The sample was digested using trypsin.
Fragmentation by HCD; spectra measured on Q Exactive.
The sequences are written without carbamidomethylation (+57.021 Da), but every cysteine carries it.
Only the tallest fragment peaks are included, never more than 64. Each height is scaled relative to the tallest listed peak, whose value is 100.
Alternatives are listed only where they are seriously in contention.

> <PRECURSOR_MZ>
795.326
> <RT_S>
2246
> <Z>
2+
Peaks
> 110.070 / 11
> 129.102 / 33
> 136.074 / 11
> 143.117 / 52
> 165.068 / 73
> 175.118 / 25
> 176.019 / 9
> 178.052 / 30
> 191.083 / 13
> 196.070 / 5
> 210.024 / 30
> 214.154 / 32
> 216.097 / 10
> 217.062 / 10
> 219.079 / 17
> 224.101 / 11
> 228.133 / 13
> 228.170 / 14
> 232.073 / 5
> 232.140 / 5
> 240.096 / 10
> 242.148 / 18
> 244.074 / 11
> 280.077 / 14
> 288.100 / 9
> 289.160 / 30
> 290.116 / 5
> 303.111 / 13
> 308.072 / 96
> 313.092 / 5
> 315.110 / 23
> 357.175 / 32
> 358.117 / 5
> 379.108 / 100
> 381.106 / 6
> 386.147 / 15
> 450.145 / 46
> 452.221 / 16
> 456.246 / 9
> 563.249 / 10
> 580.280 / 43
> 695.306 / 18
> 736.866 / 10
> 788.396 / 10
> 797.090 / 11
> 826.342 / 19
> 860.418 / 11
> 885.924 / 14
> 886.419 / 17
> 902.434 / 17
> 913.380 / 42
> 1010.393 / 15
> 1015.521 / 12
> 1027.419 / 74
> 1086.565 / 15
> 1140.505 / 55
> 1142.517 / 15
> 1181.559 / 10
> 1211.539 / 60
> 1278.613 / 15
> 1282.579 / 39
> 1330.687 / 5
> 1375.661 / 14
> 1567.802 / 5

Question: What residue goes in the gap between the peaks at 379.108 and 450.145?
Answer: A difference of 71.037 is observed; it matches alanine (A), residue mass 71.037.

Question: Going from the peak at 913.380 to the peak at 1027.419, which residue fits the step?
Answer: The spacing of 114.039 matches asparagine (N), whose residue mass is 114.043.

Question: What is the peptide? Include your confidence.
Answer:
- M(ox)CAALNSMDQYGGR	secure, 99%

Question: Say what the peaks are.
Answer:
175.118,y1
232.140,y2
289.160,y3
452.221,y4
580.280,y5
695.306,y6
826.342,y7
913.380,y8
1027.419,y9
1140.505,y10
1211.539,y11
1282.579,y12
308.072,b2
379.108,b3
450.145,b4
563.249,y5-NH3
1010.393,y9-NH3
244.074,b2-CH4SO
315.110,b3-CH4SO
386.147,b4-CH4SO
280.077,a2
191.083,int(SM-CO)
219.079,int(SM)
228.133,int(LN)
232.073,int(CA)
303.111,int(CAA)
136.074,imm(Y)

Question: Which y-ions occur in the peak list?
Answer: y1, y2, y3, y4, y5, y6, y7, y8, y9, y10, y11 and y12.

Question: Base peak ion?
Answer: m/z: 379.108 | Ion: b3 | Description: the first 3 residues (MCA), charge 1+

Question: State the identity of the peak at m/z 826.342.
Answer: The ion y7 gives the peak at m/z 826.342; it corresponds to the last 7 residues (MDQYGGR), charge 1+.